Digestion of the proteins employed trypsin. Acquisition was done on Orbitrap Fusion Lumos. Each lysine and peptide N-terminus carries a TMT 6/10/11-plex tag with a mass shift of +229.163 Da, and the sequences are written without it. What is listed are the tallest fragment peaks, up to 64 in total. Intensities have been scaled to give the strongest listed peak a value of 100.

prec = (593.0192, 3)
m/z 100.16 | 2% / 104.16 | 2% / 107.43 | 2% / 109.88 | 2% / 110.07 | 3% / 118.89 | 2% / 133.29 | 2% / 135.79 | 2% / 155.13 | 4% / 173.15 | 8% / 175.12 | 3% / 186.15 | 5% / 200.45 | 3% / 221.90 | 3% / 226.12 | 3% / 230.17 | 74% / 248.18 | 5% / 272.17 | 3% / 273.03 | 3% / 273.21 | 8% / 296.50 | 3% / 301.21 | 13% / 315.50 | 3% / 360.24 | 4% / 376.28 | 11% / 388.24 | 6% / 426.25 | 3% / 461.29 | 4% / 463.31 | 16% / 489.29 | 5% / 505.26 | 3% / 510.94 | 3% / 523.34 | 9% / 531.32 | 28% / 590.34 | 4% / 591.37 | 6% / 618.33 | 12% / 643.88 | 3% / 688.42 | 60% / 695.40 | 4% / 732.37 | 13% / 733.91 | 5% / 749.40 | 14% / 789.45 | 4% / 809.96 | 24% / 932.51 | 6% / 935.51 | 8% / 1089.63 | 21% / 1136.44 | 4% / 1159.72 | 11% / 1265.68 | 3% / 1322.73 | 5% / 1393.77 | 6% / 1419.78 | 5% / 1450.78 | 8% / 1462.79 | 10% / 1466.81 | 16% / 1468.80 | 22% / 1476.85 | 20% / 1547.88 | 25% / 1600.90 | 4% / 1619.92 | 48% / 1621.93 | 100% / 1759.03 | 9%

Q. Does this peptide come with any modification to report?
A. No, there is none to report.

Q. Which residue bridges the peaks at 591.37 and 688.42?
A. Between the peaks lies a gap of 97.05, matching proline (P), for which the residue mass is 97.05.

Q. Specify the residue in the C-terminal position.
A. Lysine, K.

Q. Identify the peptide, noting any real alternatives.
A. ASTENKPQSK - very high, 99%

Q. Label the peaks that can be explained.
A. tag ion (230.17), y4 (688.42), b6 (1089.63), y9 (1476.85), y2 (463.31), b1 (301.21), b5 (732.37), b4 (618.33), y6 (1159.72), y1 (376.28), y5++ (523.34), a1 (273.21), b2 (388.24), y3 (591.37), b3 (489.29), a3 (461.29), a4 (590.34), a2 (360.24)